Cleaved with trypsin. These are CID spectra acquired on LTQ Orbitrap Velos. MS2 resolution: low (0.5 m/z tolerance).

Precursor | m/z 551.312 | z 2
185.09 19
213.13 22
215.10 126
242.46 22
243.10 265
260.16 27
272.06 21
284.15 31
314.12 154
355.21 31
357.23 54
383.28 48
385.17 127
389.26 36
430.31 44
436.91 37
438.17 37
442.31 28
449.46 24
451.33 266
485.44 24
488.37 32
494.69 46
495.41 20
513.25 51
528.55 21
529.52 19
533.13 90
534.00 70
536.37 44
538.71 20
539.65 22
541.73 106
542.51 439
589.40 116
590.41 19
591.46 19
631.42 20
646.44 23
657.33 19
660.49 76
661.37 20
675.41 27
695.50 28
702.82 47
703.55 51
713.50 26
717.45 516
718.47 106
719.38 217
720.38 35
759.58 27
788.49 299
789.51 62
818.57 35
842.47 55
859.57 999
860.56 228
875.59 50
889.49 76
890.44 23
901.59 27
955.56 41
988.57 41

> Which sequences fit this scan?
#1 LEAAGATVELK 99%

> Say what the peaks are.
260.16 is y2 +LK, 389.26 is y3 +E, 488.37 is y4 +V, 589.40 is y5 +T, 660.49 is y6 +A, 717.45 is y7 +G, 788.49 is y8 +A, 859.57 is y9 +A, 430.31 is y9++, 988.57 is y10 +E, 243.10 is b2 +LE, 314.12 is b3 +A, 385.17 is b4 +A, 442.31 is b5 +G, 513.25 is b6 +A, 713.50 is b8 +TV, 955.56 is b10 +EL, 695.50 is b8-H2O, 215.10 is a2, 357.23 is a4, 542.51 is prec-H2O++, 590.41 is y5 isotope, 661.37 is y6 isotope, 718.47 is y7 isotope, 789.51 is y8 isotope, 860.56 is y9 isotope

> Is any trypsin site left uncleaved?
Missed sites: 0.

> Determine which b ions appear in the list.
b2, b3, b4, b5, b6, b8 and b10.

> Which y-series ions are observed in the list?
y2, y3, y4, y5, y6, y7, y8, y9 and y10.

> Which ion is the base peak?
The peak at m/z 859.57 is y9: the last 9 residues (AAGATVELK), charge 1+.